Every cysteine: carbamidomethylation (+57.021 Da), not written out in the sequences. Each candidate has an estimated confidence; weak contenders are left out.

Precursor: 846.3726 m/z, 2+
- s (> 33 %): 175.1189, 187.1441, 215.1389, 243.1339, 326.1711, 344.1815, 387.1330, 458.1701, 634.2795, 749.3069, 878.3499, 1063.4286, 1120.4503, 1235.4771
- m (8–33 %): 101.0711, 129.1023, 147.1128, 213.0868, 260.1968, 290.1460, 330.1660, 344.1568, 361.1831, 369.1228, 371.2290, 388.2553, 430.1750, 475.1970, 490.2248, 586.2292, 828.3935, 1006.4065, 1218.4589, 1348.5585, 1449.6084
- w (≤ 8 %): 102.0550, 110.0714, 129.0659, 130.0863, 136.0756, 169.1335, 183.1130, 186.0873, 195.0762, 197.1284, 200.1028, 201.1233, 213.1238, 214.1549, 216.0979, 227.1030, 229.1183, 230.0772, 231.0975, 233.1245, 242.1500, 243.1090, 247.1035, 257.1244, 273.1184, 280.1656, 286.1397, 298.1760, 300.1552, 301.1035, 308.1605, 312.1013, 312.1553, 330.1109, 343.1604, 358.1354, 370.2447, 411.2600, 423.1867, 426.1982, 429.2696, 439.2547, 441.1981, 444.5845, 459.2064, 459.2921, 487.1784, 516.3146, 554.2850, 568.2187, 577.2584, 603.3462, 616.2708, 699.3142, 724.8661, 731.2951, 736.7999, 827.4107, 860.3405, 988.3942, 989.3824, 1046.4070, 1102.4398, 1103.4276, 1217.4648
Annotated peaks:
101.0711 Imm-Q
102.0550 Imm-E
175.1189 y1
186.0873 int(GQ)
201.1233 int(LD-CO)
213.0868 int(ET-H2O)
215.1389 a2
229.1183 int(LD)
230.0772 int(DGG)
231.0975 int(ET)
243.1090 int(GGQ)
243.1339 b2
273.1184 y2-NH3
286.1397 int(LDG)
290.1460 y2
312.1553 int(TLD-H2O)
326.1711 b3-H2O
330.1660 int(TLD)
343.1604 int(LDGG)
344.1568 y3-NH3
344.1815 b3
358.1354 int(DGGQ)
361.1831 y3
439.2547 b4-H2O
459.2064 int(ETLD)
490.2248 y4
554.2850 b5-H2O
577.2584 y5
616.2708 y6-H2O
634.2795 y6
731.2951 y7-H2O
749.3069 y7
860.3405 y8-H2O
878.3499 y8
988.3942 y9-H2O
989.3824 y9-NH3
1006.4065 y9
1046.4070 y10-NH3
1063.4286 y10
1102.4398 y11-H2O
1103.4276 y11-NH3
1120.4503 y11
1217.4648 y12-H2O
1218.4589 y12-NH3
1235.4771 y12
1348.5585 y13
1449.6084 y14
Hits:
  LETLDGGQEDGSEADR (0.99)
Intensity explained: 65%
Observed mass: 1690.731 Da
Stretches of unproven order: L1-E2

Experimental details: Taxonomy: Homo sapiens. The sample: clinical group: histologically normal; time: adult; material: adrenal gland; extract: basic reversed-phase peptide fractionation; method: basic reversed-phase fractionation, LTQ Orbitrap Velos; fraction: 35. The enzyme used for digestion was trypsin. Fragmentation method: HCD.